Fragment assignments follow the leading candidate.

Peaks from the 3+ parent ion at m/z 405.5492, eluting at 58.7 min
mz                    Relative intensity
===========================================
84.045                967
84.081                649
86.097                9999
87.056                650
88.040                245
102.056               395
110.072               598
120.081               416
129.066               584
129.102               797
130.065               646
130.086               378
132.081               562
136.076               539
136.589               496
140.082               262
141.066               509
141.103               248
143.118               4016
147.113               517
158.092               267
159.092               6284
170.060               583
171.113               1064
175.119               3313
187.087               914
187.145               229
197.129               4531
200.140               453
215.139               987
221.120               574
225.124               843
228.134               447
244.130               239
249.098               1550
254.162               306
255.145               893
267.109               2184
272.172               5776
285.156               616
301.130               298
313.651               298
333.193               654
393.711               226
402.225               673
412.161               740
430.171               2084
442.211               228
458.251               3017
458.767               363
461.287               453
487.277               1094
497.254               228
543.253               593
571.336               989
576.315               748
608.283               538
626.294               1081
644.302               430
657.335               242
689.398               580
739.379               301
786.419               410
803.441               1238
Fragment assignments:
m/z 86.097: imm. L/I
m/z 159.092: imm. W
m/z 272.172: y2
m/z 197.129: LT-H2O internal
m/z 175.119: y1
m/z 458.251: y3
m/z 267.109: b2
m/z 430.171: b3
m/z 249.098: b2-H2O
m/z 626.294: b5-H2O
m/z 571.336: y4
m/z 215.139: LT internal
m/z 84.045: imm. E-H2O
m/z 255.145: y2-NH3
m/z 412.161: b3-H2O
m/z 110.072: imm. H
m/z 543.253: b4
m/z 136.076: imm. Y
m/z 136.589: y2^2+
m/z 644.302: b5
m/z 102.056: a1
m/z 254.162: y2-H2O
m/z 739.379: b6-H2O
m/z 301.130: HY internal
m/z 313.651: b5-H2O^2+
m/z 158.092: y1-NH3
m/z 187.145: LT-CO internal
Shortlist:
  EHYLTLWPR: very high
Mass error: +1.1 ppm
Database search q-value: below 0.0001
Protein match: Tetratricopeptide repeat protein (MXAN_4870, Q1D2U5)
Protein positions: 878-886
Residues whose order the peaks leave open: E1-H2
Another precursor seems to contribute: ELGLNLDKWK (3+, m/z 405.90): y1 147.113, y2 333.193, y3 461.287, y4 576.315, y5 689.398, y6 803.441

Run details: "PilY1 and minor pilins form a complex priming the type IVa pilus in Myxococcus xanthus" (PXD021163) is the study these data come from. Sample origin: Myxococcus xanthus DK 1622. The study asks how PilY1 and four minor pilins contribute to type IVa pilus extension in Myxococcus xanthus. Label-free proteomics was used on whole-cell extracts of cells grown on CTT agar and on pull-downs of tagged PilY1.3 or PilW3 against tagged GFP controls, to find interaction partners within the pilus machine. Sample conditions: strain: DK1622 derivative. The peptides result from digestion with trypsin. Instrument for these spectra: Q Exactive.